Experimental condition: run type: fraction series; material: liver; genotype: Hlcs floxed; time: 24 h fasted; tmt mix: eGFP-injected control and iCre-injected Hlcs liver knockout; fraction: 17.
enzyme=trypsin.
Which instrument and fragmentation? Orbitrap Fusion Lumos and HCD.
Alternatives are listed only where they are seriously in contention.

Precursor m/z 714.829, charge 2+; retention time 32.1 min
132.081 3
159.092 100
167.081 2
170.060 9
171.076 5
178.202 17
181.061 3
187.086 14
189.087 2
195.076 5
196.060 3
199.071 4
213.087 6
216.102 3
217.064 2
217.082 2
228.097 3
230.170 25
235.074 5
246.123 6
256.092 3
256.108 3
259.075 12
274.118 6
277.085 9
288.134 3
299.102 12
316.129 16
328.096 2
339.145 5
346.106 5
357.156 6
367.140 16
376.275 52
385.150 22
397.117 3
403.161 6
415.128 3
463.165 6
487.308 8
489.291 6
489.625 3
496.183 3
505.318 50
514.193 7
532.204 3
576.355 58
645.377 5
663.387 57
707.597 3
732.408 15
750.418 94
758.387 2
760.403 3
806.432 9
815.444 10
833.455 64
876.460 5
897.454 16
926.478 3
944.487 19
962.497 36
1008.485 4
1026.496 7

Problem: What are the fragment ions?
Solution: {"376.275": "y1", "505.318": "y2", "576.355": "y3", "663.387": "y4", "750.418": "y5", "897.454": "y6", "1026.496": "y7", "217.082": "b2", "403.161": "b3", "532.204": "b4", "487.308": "y2-H2O", "645.377": "y4-H2O", "732.408": "y5-H2O", "833.455": "y6-CH4SO", "962.497": "y7-CH4SO", "1008.485": "y7-H2O", "199.071": "b2-H2O", "385.150": "b3-H2O", "514.193": "b4-H2O", "189.087": "a2", "217.064": "int. M[Oxidation]S-H2O", "235.074": "int. M[Oxidation]S", "246.123": "int. SW-CO", "256.108": "int. SW-H2O", "259.075": "int. EM[Oxidation]-H2O", "274.118": "int. SW", "277.085": "int. EM[Oxidation]", "288.134": "int. WE-CO", "316.129": "int. WE", "463.165": "int. WEM[Oxidation]", "159.092": "Imm-W", "230.170": "tag ion"}

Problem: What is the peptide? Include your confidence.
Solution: ESWEM[Oxidation]SSAEK[TMT6plex] (prob. 99%)